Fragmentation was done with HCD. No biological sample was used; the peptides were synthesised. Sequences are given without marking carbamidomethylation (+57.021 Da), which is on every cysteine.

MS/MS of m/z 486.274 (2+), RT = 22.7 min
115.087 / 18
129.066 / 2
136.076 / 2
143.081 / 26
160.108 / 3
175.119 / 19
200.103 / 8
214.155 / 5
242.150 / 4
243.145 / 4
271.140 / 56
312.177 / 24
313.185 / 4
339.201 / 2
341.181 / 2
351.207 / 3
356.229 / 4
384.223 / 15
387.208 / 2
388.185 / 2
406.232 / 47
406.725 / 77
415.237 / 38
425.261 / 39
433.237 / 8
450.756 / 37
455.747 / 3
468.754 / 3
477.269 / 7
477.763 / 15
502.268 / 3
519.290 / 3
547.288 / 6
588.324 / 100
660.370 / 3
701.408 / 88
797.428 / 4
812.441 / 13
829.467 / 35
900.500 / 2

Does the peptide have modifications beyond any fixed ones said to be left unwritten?
Negative.

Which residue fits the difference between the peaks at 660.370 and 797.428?
A difference of 137.058 is observed; it matches histidine (H), residue mass 137.059.

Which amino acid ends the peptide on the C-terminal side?
Arginine, R.

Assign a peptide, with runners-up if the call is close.
AAQLYLHR
Certainty: 99%

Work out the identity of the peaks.
175.119 -> y1 | 312.177 -> y2 | 425.261 -> y3 | 588.324 -> y4 | 701.408 -> y5 | 351.207 -> y5(2+) | 829.467 -> y6 | 415.237 -> y6(2+) | 900.500 -> y7 | 450.756 -> y7(2+) | 143.081 -> b2 | 271.140 -> b3 | 384.223 -> b4 | 547.288 -> b5 | 660.370 -> b6 | 797.428 -> b7 | 812.441 -> y6-NH3 | 406.725 -> y6-NH3(2+) | 115.087 -> a2 | 243.145 -> a3 | 356.229 -> a4 | 519.290 -> a5 | 477.269 -> precursor-H2O(2+) | 477.763 -> precursor-NH3(2+) | 200.103 -> int(AQ) | 214.155 -> int(QL-CO) | 242.150 -> int(QL) | 313.185 -> int(AQL) | 136.076 -> immonium Y

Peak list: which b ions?
b2, b3, b4, b5, b6 and b7.

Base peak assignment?
m/z 588.324 is identified as y4, representing the last 4 residues (YLHR), charge 1+.